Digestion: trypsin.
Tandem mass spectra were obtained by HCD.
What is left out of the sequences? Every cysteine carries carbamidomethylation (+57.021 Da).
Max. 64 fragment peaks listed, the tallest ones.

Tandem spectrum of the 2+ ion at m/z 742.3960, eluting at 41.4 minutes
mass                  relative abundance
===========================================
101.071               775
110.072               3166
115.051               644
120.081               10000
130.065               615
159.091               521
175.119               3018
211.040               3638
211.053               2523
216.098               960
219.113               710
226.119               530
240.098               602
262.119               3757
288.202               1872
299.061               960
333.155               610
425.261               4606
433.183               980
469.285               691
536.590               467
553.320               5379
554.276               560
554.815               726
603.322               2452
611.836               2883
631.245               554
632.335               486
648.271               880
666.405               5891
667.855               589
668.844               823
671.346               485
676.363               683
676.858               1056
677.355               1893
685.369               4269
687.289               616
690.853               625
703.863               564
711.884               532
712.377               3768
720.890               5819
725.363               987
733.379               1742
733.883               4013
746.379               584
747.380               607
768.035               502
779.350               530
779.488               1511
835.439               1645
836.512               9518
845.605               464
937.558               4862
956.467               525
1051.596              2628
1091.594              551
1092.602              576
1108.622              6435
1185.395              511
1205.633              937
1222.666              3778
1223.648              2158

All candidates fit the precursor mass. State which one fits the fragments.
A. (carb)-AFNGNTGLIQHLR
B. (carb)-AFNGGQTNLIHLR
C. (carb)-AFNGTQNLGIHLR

The peptide is (carb)-AFNGNTGLIQHLR (A). Ion types: b and y; matched: 19 for A, 12 for B and 12 for C.

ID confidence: very strong, 99%
Assigned peaks: 101.071 -> immonium Q; 110.072 -> immonium H; 115.051 -> b1; 120.081 -> immonium F; 175.119 -> y1; 216.098 -> internal-NT; 262.119 -> b2; 288.202 -> y2; 425.261 -> y3; 433.183 -> b4; 469.285 -> y8 2+; 553.320 -> y4; 554.815 -> y10 2+; 603.322 -> y11-NH3 2+; 611.836 -> y11 2+; 631.245 -> b6-NH3; 648.271 -> b6; 666.405 -> y5; 676.363 -> y12-H2O 2+; 676.858 -> y12-NH3 2+; 685.369 -> y12 2+; 687.289 -> b7-H2O; 733.379 -> precursor-H2O 2+; 733.883 -> precursor-NH3 2+; 779.488 -> y6; 836.512 -> y7; 937.558 -> y8; 1051.596 -> y9; 1091.594 -> y10-NH3; 1092.602 -> y10-NH3 isotope; 1108.622 -> y10; 1205.633 -> y11-NH3; 1222.666 -> y11